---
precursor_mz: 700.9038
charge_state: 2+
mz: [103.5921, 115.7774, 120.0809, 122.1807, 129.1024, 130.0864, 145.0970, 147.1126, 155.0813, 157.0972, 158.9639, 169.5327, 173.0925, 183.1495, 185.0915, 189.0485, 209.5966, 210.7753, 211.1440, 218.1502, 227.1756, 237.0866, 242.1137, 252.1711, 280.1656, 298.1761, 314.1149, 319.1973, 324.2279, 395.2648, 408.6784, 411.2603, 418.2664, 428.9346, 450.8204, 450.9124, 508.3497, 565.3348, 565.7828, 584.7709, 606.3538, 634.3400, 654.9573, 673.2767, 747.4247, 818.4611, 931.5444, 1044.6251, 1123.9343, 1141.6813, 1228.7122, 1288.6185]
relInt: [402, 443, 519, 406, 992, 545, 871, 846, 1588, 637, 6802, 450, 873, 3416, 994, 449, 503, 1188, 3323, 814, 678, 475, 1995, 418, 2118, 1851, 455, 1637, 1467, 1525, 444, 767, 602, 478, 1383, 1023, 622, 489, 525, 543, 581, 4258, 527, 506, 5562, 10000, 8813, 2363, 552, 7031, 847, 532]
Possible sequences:
  ATSPLLALSEVTAK	99%
Mods: none; Mass error: +0.6 ppm; Share of listed intensity explained: 77%; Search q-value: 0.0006; Protein match: Uncharacterized protein (NVIE_003100, A0A060HCP5); Residues: 61-74; Precursor neutral mass: 1399.793 Da
Ions assigned: 129.1024 y1-H2O, 130.0864 y1-NH3, 145.0970 a2, 147.1126 y1, 155.0813 b2-H2O, 157.0972 int SP-CO, 173.0925 b2, 183.1495 int PL-CO, 185.0915 int SP, 211.1440 int PL, 218.1502 y2, 227.1756 int LL, 242.1137 b3-H2O, 280.1656 int SPL-H2O, 298.1761 int SPL, 319.1973 y3, 324.2279 int PLL, 395.2648 int PLLA, 411.2603 int SPLL, 418.2664 y4, 508.3497 int PLLAL, 565.3348 b6-H2O, 634.3400 y6, 747.4247 y7, 818.4611 y8, 931.5444 y9, 1044.6251 y10, 1141.6813 y11, 1228.7122 y12

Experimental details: Sample origin: Nitrososphaera viennensis EN76. Sample details: strain: EN76; material: membrane fraction; medium: freshwater medium with ammonium chloride and pyruvate; setting: continuous bioreactor culture; extract: n-dodecyl-beta-D-maltoside solubilised membrane proteins, gel bands. Proteins were digested with trypsin. The data come from Q Exactive HF. Fragments with a clear isotope pattern were recalculated as singly charged ions.